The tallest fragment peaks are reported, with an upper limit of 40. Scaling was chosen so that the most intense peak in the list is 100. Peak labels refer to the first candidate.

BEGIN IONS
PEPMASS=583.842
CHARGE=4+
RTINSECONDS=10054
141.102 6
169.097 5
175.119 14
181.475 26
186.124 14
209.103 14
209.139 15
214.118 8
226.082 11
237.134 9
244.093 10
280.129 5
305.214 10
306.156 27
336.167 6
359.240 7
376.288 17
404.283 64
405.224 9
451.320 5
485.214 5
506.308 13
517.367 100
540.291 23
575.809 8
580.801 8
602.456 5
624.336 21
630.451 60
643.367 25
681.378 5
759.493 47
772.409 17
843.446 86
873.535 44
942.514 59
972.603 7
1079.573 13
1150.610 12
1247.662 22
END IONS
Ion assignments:
y1 +R: 175.119
y3 +LA: 359.240
y4 +F: 506.308
y5 +H: 643.367
y6 +E: 772.409
y7 +A: 843.446
y8 +V: 942.514
y9 +H: 1079.573
y9++: 540.291
y10 +A: 1150.610
y10++: 575.809
y11 +P: 1247.662
y11++: 624.336
b1 +[TMTpro]-V: 404.283
b2 +L: 517.367
b3 +L: 630.451
b4 +E: 759.493
b5 +N: 873.535
b6 +V: 972.603
a1: 376.288
a3: 602.456
int PA-CO: 141.102
int PA: 169.097
int NV-CO: 186.124
int AH: 209.103
int HV-CO: 209.139
int NV: 214.118
int EN-H2O: 226.082
int HV: 237.134
int EN: 244.093
int PAH: 306.156
int PAHV: 405.224
int AEHF: 485.214
whole tag: 305.214
Candidates, best first:
#1 [TMTpro]-VLLENVLPAHVAEHFLAR [0.99]
Mods: a TMTpro tag on the N-terminus
Elemental formula: C102[13C]7H175N27[15N]2O27
Calculated monoisotopic mass: 2331.3388 Da
Cleavages seen: 16 of 17
Measured neutral mass: 2331.339 Da
Stretches of unproven order: L16-A17

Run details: Species in the dataset: Homo sapiens and Mus musculus. The digest was prepared with trypsin. Fragment spectra were generated by HCD and measured on Orbitrap Eclipse.